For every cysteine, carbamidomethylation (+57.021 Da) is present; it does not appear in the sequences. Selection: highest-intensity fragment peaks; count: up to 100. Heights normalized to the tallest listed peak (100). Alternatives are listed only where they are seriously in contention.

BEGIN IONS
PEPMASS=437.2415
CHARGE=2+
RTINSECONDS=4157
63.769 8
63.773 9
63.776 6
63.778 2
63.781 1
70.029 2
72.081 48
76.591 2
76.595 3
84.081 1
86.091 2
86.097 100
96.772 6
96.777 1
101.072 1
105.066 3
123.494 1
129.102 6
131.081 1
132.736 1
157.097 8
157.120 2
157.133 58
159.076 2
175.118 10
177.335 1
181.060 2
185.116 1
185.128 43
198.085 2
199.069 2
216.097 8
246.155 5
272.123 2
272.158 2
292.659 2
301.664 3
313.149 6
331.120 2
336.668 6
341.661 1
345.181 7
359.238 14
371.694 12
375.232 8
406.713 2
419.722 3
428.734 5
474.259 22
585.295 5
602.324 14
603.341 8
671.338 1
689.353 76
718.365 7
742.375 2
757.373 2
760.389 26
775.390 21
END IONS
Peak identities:
| m/z | ion |
|---|---|
| 86.097 | immonium L/I |
| 101.072 | immonium Q |
| 131.081 | internal AS-CO |
| 157.133 | a2 |
| 159.076 | internal AS |
| 175.118 | y1 |
| 185.128 | b2 |
| 198.085 | internal SQ-H2O |
| 216.097 | internal SQ |
| 246.155 | y2 |
| 272.158 | b3 |
| 292.659 | y5-H2O^2 |
| 301.664 | y5^2 |
| 331.120 | internal SQD |
| 336.668 | y6-NH3^2 |
| 345.181 | y6^2 |
| 359.238 | y3 |
| 371.694 | y7-H2O^2 |
| 474.259 | y4 |
| 585.295 | y5-NH3 |
| 602.324 | y5 |
| 671.338 | y6-H2O |
| 689.353 | y6 |
| 742.375 | y7-H2O |
| 760.389 | y7 |
Suggested sequence: LASQDLAR [99%]
Modifications: none
Molecular formula: C36H64N12O13
Theoretical neutral mass: 872.4716 Da
Precursor error: -3.6 ppm
Share of listed intensity explained: 70%
Bond coverage: 7 of 7
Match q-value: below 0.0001
Probably mixed in: VGDEVTVR/2 at m/z 437.73, with b2 157.097, b3 272.123, y3 375.232, y5 603.341, y6 718.365, y7 775.390

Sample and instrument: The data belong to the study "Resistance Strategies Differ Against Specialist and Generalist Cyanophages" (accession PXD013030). Sample conditions: organism: Synechococcus; treatment: cyanophage infection. The digest was prepared with trypsin. Mass spectrometer: Q Exactive. Fragmentation method: HCD.